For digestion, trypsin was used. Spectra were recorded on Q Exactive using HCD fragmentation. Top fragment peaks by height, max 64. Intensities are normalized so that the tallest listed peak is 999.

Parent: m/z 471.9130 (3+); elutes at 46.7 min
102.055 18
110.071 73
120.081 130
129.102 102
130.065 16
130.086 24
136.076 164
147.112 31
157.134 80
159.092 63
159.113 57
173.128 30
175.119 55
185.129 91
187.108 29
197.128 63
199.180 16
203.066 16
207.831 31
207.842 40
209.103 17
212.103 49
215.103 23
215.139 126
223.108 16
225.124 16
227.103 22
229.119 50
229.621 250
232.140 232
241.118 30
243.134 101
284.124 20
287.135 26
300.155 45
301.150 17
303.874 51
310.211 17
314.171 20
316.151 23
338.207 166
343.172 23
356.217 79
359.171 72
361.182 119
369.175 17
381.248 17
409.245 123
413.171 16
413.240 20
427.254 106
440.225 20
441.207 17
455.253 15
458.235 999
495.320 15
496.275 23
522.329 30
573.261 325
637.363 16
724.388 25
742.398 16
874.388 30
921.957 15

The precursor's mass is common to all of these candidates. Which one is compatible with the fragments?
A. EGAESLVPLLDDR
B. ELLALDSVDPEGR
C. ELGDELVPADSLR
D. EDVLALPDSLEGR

ELLALDSVDPEGR, listed as B. The b and y ions that match come to 1 for A, 12 for B, 3 for C and 3 for D.

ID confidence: 99%
Fragment assignments: y1 = 175.119 | y2 = 232.140 | y3 = 361.182 | y4 = 458.235 | y4++ = 229.621 | y5 = 573.261 | y5++ = 287.135 | y8 = 874.388 | b2 = 243.134 | b3 = 356.217 | b4 = 427.254 | b7 = 742.398 | y3-H2O = 343.172 | y4-H2O = 440.225 | y4-NH3 = 441.207 | b2-H2O = 225.124 | b3-H2O = 338.207 | b4-H2O = 409.245 | b5-H2O = 522.329 | b7-H2O = 724.388 | a1 = 102.055 | a2 = 215.139 | internal-LA-CO = 157.134 | internal-SV-CO = 159.113 | internal-LA = 185.129 | internal-SV = 187.108 | internal-DS = 203.066 | internal-VD = 215.103 | internal-PE = 227.103 | internal-LD = 229.119 | internal-PEG = 284.124 | internal-ALD = 300.155 | internal-LDS = 316.151 | internal-LALD = 413.240